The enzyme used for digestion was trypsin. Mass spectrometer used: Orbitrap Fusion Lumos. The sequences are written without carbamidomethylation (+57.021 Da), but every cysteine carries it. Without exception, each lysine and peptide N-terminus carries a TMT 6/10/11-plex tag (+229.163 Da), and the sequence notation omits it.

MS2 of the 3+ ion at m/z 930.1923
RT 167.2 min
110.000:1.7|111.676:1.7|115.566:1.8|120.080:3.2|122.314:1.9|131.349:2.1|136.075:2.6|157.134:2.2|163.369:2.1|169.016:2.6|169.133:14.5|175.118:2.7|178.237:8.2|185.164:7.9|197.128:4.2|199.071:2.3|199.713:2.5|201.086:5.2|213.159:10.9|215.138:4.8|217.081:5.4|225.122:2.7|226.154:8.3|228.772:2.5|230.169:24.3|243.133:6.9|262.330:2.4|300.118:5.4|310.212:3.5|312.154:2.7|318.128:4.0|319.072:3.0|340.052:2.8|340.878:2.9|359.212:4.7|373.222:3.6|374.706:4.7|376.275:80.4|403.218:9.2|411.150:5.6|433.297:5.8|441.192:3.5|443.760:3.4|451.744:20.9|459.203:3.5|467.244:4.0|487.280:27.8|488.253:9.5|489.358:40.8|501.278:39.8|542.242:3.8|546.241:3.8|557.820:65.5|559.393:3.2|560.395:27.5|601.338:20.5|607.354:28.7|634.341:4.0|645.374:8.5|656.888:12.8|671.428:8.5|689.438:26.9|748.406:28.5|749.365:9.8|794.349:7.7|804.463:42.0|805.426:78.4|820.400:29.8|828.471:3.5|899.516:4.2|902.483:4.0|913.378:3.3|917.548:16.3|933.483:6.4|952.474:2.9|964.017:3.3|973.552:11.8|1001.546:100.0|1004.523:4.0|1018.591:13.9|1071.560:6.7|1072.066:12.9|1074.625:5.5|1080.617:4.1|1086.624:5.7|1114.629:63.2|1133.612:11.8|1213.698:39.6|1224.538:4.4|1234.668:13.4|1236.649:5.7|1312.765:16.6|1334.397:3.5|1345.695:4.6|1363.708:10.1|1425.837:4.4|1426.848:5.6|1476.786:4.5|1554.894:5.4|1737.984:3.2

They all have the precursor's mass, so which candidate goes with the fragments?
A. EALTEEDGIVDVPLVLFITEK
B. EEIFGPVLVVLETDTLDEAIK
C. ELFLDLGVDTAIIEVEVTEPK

Which one? B, EEIFGPVLVVLETDTLDEAIK.

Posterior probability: 0.99
Peak labels:
* 120.080 = immonium F
* 169.133 = internal PV-CO
* 185.164 = internal VL-CO
* 197.128 = internal PV
* 199.071 = internal TD-H2O
* 201.086 = internal EA
* 213.159 = internal VL
* 215.138 = internal TL
* 217.081 = internal TD
* 225.122 = internal EI-H2O
* 230.169 = whole tag
* 243.133 = internal EI
* 300.118 = internal TDT-H2O
* 310.212 = internal PVL
* 318.128 = internal TDT
* 359.212 = b(1)+
* 376.275 = y(1)+
* 459.203 = internal LETD
* 488.253 = b(2)+
* 489.358 = y(2)+
* 560.395 = y(3)+
* 601.338 = b(3)+
* 671.428 = y(4)-H2O+
* 689.438 = y(4)+
* 748.406 = b(4)+
* 804.463 = y(5)+
* 805.426 = b(5)+
* 902.483 = b(6)+
* 917.548 = y(6)+
* 973.552 = a(7)+
* 1001.546 = b(7)+
* 1018.591 = y(7)+
* 1114.629 = b(8)+
* 1133.612 = y(8)+
* 1213.698 = b(9)+
* 1234.668 = y(9)+
* 1312.765 = b(10)+
* 1345.695 = y(10)-H2O+
* 1363.708 = y(10)+
* 1425.837 = b(11)+
* 1426.848 = b(11)+ 13C
* 1476.786 = y(11)+
* 1554.894 = b(12)+